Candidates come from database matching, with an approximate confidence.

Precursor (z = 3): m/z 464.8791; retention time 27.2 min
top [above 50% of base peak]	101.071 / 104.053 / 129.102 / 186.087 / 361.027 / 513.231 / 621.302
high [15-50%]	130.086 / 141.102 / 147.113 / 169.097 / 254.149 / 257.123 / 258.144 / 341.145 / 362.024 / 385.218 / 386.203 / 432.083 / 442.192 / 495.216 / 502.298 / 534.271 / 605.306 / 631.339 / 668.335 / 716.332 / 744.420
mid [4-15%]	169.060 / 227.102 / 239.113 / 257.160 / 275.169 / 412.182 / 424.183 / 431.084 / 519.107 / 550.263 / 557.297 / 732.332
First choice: APENTMQAM(ox)QQK
Estimated confidence: 80%
Other contenders: APENTM(ox)QAMQQK (15%)
Peaks accounted for, assuming the first: 147.113 [y1 +K], 275.169 [y2 +Q], 550.263 [y4 +M(ox)Q], 621.302 [y5 +A], 169.097 [b2 +AP], 412.182 [b4 +EN], 513.231 [b5 +T], 129.102 [y1-18], 130.086 [y1-17], 257.160 [y2-18], 258.144 [y2-17], 385.218 [y3-18], 386.203 [y3-17], 732.332 [y6-17], 495.216 [b5-18], 141.102 [a2], 227.102 [internal-PE], 257.123 [internal-QQ], 341.145 [internal-PEN], 442.192 [internal-PENT], 101.071 [immonium Q], 104.053 [immonium M]

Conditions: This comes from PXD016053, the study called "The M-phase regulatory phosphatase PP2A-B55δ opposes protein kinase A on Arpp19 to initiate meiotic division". In terms of species, the sample is from Xenopus laevis. Digestion was done with trypsin. The instrument was Q Exactive Plus.